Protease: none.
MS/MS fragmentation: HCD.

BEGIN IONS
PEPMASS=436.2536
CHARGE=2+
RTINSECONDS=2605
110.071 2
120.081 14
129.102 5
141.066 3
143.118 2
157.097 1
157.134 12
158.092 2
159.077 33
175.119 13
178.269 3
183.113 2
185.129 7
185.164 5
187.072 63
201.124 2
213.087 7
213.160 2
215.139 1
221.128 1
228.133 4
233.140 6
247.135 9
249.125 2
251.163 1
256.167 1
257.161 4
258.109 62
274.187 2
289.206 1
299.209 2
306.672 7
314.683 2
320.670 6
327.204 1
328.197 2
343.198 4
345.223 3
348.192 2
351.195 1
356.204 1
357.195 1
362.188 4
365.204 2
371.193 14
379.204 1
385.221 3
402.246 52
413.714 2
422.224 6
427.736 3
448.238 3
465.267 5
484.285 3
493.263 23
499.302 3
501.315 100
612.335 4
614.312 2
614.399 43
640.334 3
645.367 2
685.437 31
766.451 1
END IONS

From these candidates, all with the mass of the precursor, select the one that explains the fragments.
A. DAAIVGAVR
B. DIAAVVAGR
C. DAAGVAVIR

The answer is DAAIVGAVR, option A.

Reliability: firm, 99%
Assignments: 501.315 y5+; 187.072 b2+; 258.109 b3+; 402.246 y4+; 614.399 y6+; 159.077 a2+; 685.437 y7+; 371.193 b4+; 175.119 y1+; 157.134 internal AI-CO; 185.129 internal AI; 129.102 internal VG-CO; 185.164 internal IV-CO; 257.161 y2-NH3+; 228.133 internal VGA; 343.198 a4+; 385.221 y4-NH3+; 345.223 y3+; 484.285 y5-NH3+; 427.736 p-NH3++; 274.187 y2+; 328.197 y3-NH3+; 158.092 y1-NH3+; 213.160 internal IV; 157.097 internal VG; 251.163 y5++; 327.204 internal VGAV; 256.167 internal AAI